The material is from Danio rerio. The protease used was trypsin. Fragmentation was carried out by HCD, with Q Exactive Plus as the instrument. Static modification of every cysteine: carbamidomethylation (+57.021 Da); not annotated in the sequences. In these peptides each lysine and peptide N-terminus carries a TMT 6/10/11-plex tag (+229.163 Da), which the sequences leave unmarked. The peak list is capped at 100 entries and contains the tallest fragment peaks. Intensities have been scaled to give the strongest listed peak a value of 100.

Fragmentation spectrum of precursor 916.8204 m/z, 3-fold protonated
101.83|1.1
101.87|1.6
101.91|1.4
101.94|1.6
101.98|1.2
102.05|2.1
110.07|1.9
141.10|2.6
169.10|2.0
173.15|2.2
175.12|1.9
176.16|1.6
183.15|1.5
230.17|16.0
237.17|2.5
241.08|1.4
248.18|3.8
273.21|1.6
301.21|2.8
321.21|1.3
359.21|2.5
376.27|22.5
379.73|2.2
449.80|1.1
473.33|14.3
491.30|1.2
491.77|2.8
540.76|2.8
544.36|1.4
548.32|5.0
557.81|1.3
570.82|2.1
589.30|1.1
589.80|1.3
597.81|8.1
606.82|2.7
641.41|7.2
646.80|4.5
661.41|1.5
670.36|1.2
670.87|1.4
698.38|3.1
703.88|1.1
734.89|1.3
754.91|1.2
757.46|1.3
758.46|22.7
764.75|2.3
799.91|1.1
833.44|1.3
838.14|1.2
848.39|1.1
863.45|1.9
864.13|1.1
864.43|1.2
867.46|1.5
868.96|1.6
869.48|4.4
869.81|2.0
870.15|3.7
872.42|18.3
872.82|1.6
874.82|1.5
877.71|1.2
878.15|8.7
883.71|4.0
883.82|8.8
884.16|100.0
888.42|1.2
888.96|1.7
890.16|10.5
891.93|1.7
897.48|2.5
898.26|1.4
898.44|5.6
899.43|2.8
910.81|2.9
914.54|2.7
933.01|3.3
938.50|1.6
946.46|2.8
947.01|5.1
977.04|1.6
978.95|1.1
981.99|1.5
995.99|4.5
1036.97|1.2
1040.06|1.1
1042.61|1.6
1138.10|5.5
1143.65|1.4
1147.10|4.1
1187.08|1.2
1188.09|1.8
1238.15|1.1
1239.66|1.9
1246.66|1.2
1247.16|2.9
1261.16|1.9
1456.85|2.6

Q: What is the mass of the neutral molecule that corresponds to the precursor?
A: 2747.439 Da [(m/z − 1.00728) × 3].

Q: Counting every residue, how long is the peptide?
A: 22 residues in total.

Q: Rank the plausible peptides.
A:
#1 EGRGS(+79.97)QRPDVLTTGAGVPIGDK, very strong

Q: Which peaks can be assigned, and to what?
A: parent-H3PO4^3+ 884.16; y5 758.46; y1 376.27; intact tag 230.17; b9-H3PO4^2+ 597.81; b21-H3PO4^2+ 1138.10; b17-H3PO4^2+ 947.01; y3 548.32; b9^2+ 646.80; b17^2+ 995.99; b5-H3PO4 698.38; parent-H2O^3+ 910.81; b7-H3PO4^2+ 491.77; b16^2+ 946.46; b7^2+ 540.76; y7 914.54; y13 1456.85; b1 359.21; b16-H3PO4^2+ 897.48; y5^2+ 379.73; Imm-E 102.05; y9 1042.61; b15-H3PO4^2+ 868.96; y17^2+ 977.04; y4 661.41; y10 1143.65; b14-H3PO4^2+ 833.44; b21^2+ 1187.08; y2 491.30; y19-H3PO4^2+ 1040.06; b11-H3PO4^2+ 703.88